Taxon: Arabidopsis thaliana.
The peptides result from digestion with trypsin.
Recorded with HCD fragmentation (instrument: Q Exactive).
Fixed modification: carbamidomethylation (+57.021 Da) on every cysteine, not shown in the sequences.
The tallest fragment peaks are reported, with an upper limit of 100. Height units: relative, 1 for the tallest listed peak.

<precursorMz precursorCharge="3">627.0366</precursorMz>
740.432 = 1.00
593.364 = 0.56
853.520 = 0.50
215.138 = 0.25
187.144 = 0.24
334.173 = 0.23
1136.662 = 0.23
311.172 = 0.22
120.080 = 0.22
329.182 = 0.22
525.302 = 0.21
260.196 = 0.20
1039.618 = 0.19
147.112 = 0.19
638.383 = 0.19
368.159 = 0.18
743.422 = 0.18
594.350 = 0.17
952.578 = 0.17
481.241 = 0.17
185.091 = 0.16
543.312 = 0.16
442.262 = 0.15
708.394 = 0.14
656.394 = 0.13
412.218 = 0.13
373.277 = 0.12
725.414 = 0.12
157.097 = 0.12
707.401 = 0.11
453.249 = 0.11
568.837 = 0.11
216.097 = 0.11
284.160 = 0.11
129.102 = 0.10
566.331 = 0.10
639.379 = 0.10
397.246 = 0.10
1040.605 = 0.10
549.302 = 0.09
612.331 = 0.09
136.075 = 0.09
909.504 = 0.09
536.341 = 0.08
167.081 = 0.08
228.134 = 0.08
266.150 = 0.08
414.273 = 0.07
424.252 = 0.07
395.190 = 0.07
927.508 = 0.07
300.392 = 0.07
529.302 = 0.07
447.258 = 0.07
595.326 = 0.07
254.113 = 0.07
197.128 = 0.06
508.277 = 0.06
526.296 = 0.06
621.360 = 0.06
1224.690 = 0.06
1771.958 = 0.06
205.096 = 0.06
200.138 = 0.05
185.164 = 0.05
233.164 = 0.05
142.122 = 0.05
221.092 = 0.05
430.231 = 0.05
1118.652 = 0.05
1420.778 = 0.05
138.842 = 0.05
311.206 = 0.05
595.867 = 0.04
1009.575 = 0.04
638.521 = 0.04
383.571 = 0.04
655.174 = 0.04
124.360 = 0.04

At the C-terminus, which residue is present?
K = lysine.

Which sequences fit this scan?
* ITNLTLSPSVIFGYLLK (very strong, 99%)

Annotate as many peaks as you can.
120.080 F immonium
129.102 y(1)-H2O+
136.075 Y immonium
147.112 y(1)+
157.097 int. SP-CO
167.081 int. SP-H2O
185.091 int. SP
187.144 y(3)++
197.128 b(2)-H2O+
200.138 int. NL-CO
205.096 int. FG
215.138 b(2)+
216.097 int. TN
221.092 int. GY
228.134 int. NL
260.196 y(2)+
266.150 int. PSV-H2O
284.160 int. PSV
311.172 b(3)-H2O+
329.182 b(3)+
334.173 int. GYL
368.159 int. FGY
373.277 y(3)+
397.246 int. PSVI
424.252 b(4)-H2O+
430.231 int. TNLT
442.262 b(4)+
447.258 int. SVIF
481.241 int. IFGY
525.302 b(5)-H2O+
536.341 y(4)+
543.312 b(5)+
568.837 y(10)++
593.364 y(5)+
621.360 p-NH3+++
638.383 b(6)-H2O+
639.379 b(6)-NH3+
656.394 b(6)+
725.414 b(7)-H2O+
740.432 y(6)+
743.422 b(7)+
853.520 y(7)+
909.504 b(9)-H2O+
927.508 b(9)+
952.578 y(8)+
1039.618 y(9)+
1118.652 y(10)-H2O+
1136.662 y(10)+

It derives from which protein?
Photosystem II CP43 reaction center protein (psbC, P56778), residues 199 to 215.